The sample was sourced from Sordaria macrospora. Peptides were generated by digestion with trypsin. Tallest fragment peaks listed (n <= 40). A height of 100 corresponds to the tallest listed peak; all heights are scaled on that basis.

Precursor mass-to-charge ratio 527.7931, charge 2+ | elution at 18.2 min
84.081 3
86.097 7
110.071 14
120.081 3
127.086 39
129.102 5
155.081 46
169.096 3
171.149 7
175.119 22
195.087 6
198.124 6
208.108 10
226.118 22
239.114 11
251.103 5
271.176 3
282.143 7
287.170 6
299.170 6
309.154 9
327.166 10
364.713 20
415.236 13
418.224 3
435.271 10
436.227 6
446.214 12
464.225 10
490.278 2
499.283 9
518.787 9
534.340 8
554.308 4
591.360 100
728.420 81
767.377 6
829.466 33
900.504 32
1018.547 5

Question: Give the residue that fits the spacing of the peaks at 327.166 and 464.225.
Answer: The distance between the peaks is 137.059, which fits the residue mass of histidine (H), 137.059.

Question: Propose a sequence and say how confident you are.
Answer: GPATHGVFLR
Confidence in the match: very strong

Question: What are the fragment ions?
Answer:
| m/z | ion |
|---|---|
| 591.360 | y5 |
| 728.420 | y6 |
| 155.081 | b2 |
| 127.086 | a2 |
| 829.466 | y7 |
| 900.504 | y8 |
| 175.119 | y1 |
| 226.118 | b3 |
| 364.713 | y6++ |
| 110.071 | immonium H |
| 415.236 | y7++ |
| 446.214 | b5-H2O |
| 239.114 | int TH |
| 464.225 | b5 |
| 435.271 | y3 |
| 208.108 | b3-H2O |
| 327.166 | b4 |
| 499.283 | y9++ |
| 518.787 | precursor-H2O++ |
| 309.154 | b4-H2O |
| 534.340 | y4 |
| 86.097 | immonium L/I |
| 195.087 | int HG |
| 436.227 | a5 |
| 198.124 | a3 |
| 299.170 | a4 |
| 767.377 | b8 |
| 169.096 | int PA |
| 271.176 | y2-NH3 |
| 120.081 | immonium F |
| 490.278 | y9-H2O++ |

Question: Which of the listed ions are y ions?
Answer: y1, y3, y4, y5, y6, y7, y8 and y9.

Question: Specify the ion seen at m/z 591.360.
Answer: m/z 591.360 is labelled y5, which refers to the last 5 residues (GVFLR), charge 1+.